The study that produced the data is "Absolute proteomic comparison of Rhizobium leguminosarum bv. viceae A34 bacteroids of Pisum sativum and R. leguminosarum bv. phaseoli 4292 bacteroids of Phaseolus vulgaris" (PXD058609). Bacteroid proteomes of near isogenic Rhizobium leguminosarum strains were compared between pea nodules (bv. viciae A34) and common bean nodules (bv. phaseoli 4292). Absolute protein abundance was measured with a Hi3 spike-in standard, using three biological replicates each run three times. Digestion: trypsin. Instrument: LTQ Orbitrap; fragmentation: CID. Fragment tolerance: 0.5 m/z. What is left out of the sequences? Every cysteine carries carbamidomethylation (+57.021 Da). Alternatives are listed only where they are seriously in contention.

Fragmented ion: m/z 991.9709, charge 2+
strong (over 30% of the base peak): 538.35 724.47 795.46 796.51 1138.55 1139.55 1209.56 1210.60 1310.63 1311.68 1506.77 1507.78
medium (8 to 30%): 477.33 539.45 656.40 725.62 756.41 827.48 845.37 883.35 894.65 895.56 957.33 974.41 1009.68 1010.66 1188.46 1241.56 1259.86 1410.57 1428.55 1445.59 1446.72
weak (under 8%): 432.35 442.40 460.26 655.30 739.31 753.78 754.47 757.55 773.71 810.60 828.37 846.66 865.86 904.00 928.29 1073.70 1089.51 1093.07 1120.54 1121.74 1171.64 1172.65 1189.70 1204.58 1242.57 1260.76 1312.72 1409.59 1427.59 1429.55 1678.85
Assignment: FASGNPVTAEDVAWSFER - confident
Modifications: none | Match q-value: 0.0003 | Neutral mass: 1981.927 Da
Marked peaks: {"538.35": "y4", "1310.63": "y11", "1506.77": "y13", "795.46": "y6", "1138.55": "y9", "724.47": "y5", "1209.56": "y10", "1311.68": "y11 M+1", "1210.60": "y10 M+1", "1139.55": "y9 M+1", "796.51": "y6 M+1", "894.65": "y7", "725.62": "y5 M+1", "974.41": "b10", "656.40": "b7-NH3", "539.45": "y4 M+1", "1445.59": "b14", "883.35": "y16^2", "1009.68": "y8", "845.37": "b9", "477.33": "b5", "957.33": "b10-NH3", "1428.55": "b14-NH3", "895.56": "y7 M+1", "1188.46": "b12", "1010.66": "y8 M+1", "756.41": "b8-H2O", "1241.56": "b13-H2O", "1259.86": "b13", "827.48": "b9-H2O", "1429.55": "b14-NH3 M+1", "1260.76": "b13 M+1", "1171.64": "b12-NH3", "1089.51": "b11", "460.26": "b5-NH3", "1172.65": "b12-NH3 M+1", "1120.54": "y9-H2O", "1409.59": "y12", "1427.59": "b14-H2O", "655.30": "b7-H2O"}